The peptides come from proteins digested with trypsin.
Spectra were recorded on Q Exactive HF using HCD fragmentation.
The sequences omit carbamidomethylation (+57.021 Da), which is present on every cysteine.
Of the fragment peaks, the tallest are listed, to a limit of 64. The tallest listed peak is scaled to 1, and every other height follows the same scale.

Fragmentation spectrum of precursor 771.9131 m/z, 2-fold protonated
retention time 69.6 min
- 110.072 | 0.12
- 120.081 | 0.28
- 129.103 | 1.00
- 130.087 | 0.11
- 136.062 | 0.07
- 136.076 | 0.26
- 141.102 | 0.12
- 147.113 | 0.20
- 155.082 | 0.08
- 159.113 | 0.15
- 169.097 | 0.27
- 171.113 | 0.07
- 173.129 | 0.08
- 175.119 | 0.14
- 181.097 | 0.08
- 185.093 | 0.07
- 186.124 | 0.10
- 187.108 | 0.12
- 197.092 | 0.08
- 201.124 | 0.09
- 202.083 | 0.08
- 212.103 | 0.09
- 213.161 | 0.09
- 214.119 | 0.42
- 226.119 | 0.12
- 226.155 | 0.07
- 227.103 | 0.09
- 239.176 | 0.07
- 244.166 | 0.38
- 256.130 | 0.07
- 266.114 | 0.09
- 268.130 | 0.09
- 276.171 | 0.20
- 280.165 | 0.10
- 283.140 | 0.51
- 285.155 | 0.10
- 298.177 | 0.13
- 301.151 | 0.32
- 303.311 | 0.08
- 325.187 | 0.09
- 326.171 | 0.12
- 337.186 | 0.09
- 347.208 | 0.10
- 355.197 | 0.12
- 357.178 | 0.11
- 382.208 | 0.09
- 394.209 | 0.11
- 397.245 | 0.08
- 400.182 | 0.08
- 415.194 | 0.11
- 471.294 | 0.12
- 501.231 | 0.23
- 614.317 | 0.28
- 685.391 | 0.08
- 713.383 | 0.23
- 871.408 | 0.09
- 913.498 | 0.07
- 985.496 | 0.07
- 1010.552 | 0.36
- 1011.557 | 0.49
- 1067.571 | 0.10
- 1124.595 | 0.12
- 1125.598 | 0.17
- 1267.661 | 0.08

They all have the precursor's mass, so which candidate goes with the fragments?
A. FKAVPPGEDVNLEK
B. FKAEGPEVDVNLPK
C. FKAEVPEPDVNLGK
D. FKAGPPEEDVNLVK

B.

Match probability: 99%
Peak identities: 147.113 = y1, 244.166 = y2, 471.294 = y4, 685.391 = y6, 913.498 = y8, 1010.552 = y9, 1067.571 = y10, 1267.661 = y12, 276.171 = b2, 347.208 = b3, 129.103 = y1-H2O, 130.087 = y1-NH3, 226.155 = y2-H2O, 325.187 = int(NLP), 326.171 = int(PEV), 120.081 = imm F